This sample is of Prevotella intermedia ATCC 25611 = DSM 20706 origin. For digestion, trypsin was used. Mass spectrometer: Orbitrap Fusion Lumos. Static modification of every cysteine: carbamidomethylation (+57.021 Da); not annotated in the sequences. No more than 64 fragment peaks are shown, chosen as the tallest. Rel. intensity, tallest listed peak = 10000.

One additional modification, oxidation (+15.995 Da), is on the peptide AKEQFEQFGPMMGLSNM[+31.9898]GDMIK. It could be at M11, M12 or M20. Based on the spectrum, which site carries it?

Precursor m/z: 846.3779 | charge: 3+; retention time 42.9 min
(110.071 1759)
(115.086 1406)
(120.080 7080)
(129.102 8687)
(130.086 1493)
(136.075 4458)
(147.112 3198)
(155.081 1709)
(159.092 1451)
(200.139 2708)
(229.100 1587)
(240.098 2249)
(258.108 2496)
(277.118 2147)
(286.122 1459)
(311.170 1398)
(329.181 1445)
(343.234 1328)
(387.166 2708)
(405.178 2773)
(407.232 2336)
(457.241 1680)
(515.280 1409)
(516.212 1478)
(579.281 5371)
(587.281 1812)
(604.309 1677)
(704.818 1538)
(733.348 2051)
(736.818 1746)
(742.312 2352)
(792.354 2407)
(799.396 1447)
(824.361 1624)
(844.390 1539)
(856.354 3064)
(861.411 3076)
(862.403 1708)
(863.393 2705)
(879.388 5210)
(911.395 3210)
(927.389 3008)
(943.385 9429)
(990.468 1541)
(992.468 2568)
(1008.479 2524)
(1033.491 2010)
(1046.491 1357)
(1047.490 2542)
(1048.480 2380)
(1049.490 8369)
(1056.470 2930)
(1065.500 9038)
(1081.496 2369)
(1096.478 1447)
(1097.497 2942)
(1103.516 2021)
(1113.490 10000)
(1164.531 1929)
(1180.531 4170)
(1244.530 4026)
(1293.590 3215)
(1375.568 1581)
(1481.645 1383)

The assignment to M20 agrees with y5 at 579.281, y8 at 943.385 and y10 at 1113.490, while the assignment to M12 does not. Supporting ion data: y5 at 579.281, y8 at 943.385 and y10 at 1113.490. Fit: M20, not M11. The modification is placed on M20, which gives AKEQFEQFGPMMGLSNM[+31.9898]GDM[+15.9949]IK.

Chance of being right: 90%
Peaks accounted for:
120.080	imm(F)
129.102	y1-H2O
130.086	y1-NH3
147.112	y1
155.081	int GP
200.139	b2
229.100	int PM
240.098	int EQ-H2O
258.108	int EQ
277.118	int FE
286.122	int GPM
311.170	b3-H2O
329.181	b3
343.234	y3-CH4SO
387.166	int EQF-H2O
405.178	int EQF
407.232	y3
457.241	b4
515.280	y5-CH4SO
579.281	y5
587.281	b5-NH3
604.309	b5
704.818	y13-CH4SO²⁺
733.348	b6
736.818	y13²⁺
742.312	y6
792.354	y7-CH4SO
844.390	b7-NH3
856.354	y7
861.411	b7
879.388	y8-CH4SO
943.385	y8
990.468	b8-H2O
992.468	y9-CH4SO
1008.479	b8
1047.490	b9-H2O
1048.480	b9-NH3
1049.490	y10-CH4SO
1056.470	y9
1065.500	b9
1113.490	y10
1180.531	y11-CH4SO
1244.530	y11
1293.590	b11
1375.568	y12
1481.645	b13